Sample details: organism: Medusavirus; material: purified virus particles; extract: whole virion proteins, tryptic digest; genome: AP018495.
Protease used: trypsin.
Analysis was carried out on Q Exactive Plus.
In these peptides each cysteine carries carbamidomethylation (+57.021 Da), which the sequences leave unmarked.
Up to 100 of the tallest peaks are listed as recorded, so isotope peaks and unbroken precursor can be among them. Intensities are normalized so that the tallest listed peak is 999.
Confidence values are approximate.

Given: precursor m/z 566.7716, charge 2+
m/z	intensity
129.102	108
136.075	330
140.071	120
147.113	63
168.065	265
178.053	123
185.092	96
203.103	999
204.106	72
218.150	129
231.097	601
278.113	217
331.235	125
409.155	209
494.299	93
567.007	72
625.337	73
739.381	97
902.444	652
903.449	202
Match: TEYNMYLAK
Reliability: 99%
Mods: none
Theoretical neutral mass: 1131.5270 Da
Precursor mass error: +1.4 ppm
Share of listed intensity explained: 85%
Measured neutral mass: 1131.529 Da
Peak labels:
129.102  y_1-H2O
136.075  immonium Y
147.113  y_1
203.103  a_2
204.106  a_2 13C
218.150  y_2
231.097  b_2
278.113  internal YN
331.235  y_3
409.155  internal YNM
494.299  y_4
625.337  y_5
739.381  y_6
902.444  y_7
903.449  y_7 13C